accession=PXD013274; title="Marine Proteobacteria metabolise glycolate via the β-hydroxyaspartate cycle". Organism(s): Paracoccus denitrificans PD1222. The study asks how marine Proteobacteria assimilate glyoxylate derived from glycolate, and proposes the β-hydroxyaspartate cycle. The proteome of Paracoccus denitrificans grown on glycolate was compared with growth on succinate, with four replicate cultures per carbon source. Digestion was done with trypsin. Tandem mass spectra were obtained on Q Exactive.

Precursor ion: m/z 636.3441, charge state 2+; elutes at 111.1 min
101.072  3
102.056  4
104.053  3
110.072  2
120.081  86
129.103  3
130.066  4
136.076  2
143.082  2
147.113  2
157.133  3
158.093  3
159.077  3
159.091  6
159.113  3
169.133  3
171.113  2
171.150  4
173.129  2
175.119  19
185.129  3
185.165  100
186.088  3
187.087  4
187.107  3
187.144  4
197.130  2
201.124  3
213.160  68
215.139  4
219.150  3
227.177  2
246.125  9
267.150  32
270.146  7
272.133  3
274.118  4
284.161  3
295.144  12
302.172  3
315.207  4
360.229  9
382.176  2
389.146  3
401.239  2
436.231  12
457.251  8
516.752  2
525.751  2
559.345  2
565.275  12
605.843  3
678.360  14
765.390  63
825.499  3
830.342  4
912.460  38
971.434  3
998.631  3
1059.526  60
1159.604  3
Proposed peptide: LVFFSLEFNR
Estimated probability: 0.99
Formula: C62H90N14O15
Monoisotopic mass: 1270.6710 Da
Protein's organism: Paracoccus denitrificans
Fragment annotation: 185.165 = a2 | 120.081 = imm F | 213.160 = b2 | 765.390 = y6 | 1059.526 = y8 | 912.460 = y7 | 267.150 = int FF-CO | 175.119 = y1 | 678.360 = y5 | 565.275 = y4 | 436.231 = y3 | 295.144 = int FF | 360.229 = b3 | 102.056 = imm E | 201.124 = int SL | 272.133 = y2-NH3 | 158.093 = y1-NH3 | 173.129 = int SL-CO | 382.176 = int FFS